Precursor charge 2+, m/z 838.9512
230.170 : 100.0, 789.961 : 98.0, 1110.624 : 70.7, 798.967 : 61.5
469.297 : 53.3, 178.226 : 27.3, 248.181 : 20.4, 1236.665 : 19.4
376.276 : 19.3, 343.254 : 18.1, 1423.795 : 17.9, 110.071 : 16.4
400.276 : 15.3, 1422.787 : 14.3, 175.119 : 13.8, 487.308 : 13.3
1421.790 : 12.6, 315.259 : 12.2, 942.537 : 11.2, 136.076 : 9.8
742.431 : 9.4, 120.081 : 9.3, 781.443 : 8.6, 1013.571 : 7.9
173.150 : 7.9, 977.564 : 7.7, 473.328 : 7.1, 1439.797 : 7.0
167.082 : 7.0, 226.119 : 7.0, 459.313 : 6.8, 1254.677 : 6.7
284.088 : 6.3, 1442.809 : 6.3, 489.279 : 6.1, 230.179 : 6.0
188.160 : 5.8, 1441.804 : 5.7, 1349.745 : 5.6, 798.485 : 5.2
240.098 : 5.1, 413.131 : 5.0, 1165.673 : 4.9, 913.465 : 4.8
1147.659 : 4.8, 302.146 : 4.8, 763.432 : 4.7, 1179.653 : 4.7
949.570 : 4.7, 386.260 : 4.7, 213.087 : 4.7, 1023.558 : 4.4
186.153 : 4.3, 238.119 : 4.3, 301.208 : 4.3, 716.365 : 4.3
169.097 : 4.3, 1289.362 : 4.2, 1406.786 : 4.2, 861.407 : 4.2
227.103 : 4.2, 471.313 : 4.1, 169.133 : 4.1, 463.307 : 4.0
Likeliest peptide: [+229.1629]-LGS[+79.9663]PAGSPVLGISGR - 99%
Chemical formula: C67[13C]4H123N19[15N]O24P | Calculated mass: 1675.8861 Da | Bonds covered: 8 of 14 | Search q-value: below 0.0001 | From protein: Diacylglycerol kinase theta (Dgkq, Q6P5E8) | Residues: 20-34 | Order not fixed by the main ion series: G6-S7, P8-L10, G11-G14
Fragment ions:
int(PA): 169.10
y1: 175.12
int(PAG): 226.12
cleaved tag: 230.17
y3-NH3: 302.15
a1: 315.26
b1: 343.25
b2: 400.28
b3-H3PO4: 469.30
y5: 489.28
b7-H3PO4: 781.44
p-H3PO4++: 789.96
y8: 798.49
b7-H2O: 861.41
y10: 942.54
b9-H3PO4: 977.56
y11: 1013.57
y12: 1110.62
b11-H3PO4: 1147.66
y13-H3PO4: 1179.65
y14-H3PO4: 1236.67

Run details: The sample originates from Mus musculus. Conditions of this sample: strain: mouse embryonic fibroblasts; material: cells; medium: 25 mM glucose medium; extract: Fe-NTA phosphopeptide enrichment; mixed genotypes: IRE1 knockout and IRE1 knockout with IRE1-HA re-expression. The sample was digested using trypsin. The instrument was Orbitrap Fusion Lumos, and the fragmentation method was HCD.